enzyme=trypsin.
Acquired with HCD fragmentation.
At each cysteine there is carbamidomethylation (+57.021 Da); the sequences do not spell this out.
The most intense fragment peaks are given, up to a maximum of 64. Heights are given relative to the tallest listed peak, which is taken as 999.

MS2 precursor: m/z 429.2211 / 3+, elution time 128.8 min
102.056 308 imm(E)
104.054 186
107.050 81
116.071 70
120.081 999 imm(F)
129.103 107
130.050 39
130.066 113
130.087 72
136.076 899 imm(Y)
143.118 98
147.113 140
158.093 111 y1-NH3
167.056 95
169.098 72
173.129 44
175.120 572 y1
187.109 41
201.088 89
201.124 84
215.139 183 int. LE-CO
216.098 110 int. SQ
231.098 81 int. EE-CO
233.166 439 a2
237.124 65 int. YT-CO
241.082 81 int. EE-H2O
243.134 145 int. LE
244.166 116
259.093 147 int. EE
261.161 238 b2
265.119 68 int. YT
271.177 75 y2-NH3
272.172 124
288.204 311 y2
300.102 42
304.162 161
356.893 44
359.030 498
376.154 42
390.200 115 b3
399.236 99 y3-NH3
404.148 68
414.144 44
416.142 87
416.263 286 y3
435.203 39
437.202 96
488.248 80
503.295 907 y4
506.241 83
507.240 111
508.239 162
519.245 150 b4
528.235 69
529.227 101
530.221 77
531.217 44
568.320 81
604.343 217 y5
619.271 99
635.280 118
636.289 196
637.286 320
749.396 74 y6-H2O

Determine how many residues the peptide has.
Number of residues: 10.

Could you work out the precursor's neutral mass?
The expression (m/z − 1.00728) × 3 evaluates to 1284.641 Da.

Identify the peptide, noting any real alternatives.
FLEEYTSQLR (confidence 99%)

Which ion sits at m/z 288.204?
That's y2 at m/z 288.204, in other words the last 2 residues (LR), charge 1+.

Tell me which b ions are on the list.
b2, b3 and b4.

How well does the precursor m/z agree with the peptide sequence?
The theoretical value, m/z 429.2189, yields a relative error of +5.0 ppm.

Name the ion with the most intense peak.
m/z 120.081 is imm(F): the immonium ion of phenylalanine.